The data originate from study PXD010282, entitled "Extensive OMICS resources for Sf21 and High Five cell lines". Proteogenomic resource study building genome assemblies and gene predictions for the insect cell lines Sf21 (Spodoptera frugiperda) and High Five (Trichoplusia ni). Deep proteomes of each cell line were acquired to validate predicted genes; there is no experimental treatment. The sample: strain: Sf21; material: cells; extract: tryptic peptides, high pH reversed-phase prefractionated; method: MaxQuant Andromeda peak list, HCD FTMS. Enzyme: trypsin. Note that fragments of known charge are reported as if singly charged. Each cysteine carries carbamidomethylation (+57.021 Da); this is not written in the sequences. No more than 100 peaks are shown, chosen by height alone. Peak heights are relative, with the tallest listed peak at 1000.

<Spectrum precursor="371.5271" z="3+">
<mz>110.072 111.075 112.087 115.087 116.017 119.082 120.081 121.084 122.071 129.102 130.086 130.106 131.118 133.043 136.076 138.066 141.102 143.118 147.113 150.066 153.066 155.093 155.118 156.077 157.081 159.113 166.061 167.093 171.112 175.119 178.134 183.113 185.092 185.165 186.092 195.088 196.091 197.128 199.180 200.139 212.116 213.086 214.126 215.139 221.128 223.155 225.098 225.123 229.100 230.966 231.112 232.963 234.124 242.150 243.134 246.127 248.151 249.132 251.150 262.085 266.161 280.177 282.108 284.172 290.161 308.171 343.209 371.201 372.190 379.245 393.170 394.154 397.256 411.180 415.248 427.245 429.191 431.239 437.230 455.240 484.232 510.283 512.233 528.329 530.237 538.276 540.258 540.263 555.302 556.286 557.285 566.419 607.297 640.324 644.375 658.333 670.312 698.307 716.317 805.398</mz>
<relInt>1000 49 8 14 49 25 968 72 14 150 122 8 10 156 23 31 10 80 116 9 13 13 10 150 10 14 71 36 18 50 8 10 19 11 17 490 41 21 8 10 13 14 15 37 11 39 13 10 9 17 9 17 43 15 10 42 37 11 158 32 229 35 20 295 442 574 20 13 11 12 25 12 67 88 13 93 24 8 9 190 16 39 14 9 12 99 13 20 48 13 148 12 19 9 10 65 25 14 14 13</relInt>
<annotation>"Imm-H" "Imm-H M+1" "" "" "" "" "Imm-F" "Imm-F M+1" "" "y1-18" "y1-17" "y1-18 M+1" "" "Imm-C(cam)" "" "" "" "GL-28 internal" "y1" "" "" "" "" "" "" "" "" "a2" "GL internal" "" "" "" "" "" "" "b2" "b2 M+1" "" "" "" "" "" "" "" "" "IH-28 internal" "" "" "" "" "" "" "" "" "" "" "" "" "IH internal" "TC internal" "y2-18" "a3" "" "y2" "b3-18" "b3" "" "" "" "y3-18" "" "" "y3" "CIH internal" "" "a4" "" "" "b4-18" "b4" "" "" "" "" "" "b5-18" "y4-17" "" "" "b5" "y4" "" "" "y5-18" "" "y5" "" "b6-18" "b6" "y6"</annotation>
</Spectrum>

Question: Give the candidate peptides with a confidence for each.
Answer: HGLFTCIHK (99%)

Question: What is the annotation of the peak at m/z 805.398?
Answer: The annotation at m/z 805.398 is y6, which stands for the last 6 residues (FTCIHK), charge 1+.

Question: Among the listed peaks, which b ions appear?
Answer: b2, b3, b4, b5 and b6.

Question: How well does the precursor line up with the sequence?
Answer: m/z calculated: 371.5272. Resulting error: -0.2 ppm.

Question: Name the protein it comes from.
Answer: GMP reductase (LOC118277337, A0A9R0DRH2, Spodoptera frugiperda), residues 70 to 78; it is shared, with other genes numbering 3.